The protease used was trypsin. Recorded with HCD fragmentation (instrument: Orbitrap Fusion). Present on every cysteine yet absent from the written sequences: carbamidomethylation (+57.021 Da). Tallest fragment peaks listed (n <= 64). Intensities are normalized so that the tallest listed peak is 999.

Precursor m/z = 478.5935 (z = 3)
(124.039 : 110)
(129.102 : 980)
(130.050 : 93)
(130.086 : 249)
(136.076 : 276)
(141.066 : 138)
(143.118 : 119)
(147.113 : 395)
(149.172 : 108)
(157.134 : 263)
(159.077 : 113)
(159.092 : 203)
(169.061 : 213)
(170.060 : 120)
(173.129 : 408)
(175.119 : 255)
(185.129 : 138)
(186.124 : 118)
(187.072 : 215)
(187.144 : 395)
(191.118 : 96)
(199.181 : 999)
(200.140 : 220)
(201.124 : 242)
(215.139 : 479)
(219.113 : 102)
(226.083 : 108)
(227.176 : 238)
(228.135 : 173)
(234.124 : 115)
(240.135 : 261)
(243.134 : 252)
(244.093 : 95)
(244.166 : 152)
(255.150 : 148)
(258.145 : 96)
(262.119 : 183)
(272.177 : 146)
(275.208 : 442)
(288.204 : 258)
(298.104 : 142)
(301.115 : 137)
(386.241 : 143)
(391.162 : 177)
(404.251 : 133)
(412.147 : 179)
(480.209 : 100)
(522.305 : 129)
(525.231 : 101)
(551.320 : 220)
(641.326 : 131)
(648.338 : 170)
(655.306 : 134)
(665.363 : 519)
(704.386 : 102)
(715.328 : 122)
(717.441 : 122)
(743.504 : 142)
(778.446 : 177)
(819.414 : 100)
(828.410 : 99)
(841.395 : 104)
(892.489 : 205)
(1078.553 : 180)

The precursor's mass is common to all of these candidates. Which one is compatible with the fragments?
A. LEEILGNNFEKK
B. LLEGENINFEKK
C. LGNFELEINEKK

B
Count the b and y ions that match: 6 for A, 9 for B and 3 for C.

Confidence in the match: 0.99
Interpreted peaks:
- y(1)-H2O, 129.102
- y(1)-NH3, 130.086
- y(1), 147.113
- a(2), 199.181
- b(2), 227.176
- y(2), 275.208
- internal-GEN, 301.115
- y(3)-H2O, 386.241
- internal-NFE, 391.162
- y(3), 404.251
- y(4), 551.320
- y(5)-NH3, 648.338
- y(5), 665.363
- y(6), 778.446
- y(7), 892.489
- y(9), 1078.553